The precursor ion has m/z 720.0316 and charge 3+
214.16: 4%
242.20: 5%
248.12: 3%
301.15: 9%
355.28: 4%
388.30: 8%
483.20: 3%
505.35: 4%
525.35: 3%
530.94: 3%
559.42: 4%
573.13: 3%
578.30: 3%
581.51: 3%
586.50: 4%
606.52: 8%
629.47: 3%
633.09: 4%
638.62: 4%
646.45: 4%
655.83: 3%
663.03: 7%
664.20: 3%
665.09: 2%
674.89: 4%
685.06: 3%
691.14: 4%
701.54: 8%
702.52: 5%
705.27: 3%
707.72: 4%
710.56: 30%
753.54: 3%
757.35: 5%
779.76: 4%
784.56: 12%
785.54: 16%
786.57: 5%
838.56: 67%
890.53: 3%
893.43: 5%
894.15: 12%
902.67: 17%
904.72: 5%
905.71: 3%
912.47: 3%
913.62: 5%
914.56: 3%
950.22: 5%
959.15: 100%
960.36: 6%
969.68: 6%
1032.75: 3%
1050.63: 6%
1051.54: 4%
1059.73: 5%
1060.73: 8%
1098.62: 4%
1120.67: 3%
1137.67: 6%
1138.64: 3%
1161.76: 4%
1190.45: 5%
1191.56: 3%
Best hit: [Carbamidomethyl]-AIIQPGGSIKDQDSIDMANK
Confidence in the match: 0.35
Other candidates: none in contention
Marked peaks:
578.30: y5
893.43: y8
838.56: y16++
902.67: y17++
959.15: y18++
242.20: b2
355.28: b3
1137.67: b11
214.16: a2
1138.64: b11 isotope

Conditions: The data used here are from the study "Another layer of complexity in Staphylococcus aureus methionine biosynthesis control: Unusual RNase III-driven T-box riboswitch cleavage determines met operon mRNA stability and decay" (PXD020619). The sample was prepared from Staphylococcus aureus subsp. aureus str. Newman. Digestion was done with trypsin. The technique used to fragment the peptides was CID. Fragment masses are of low resolution, good to about 0.5 m/z.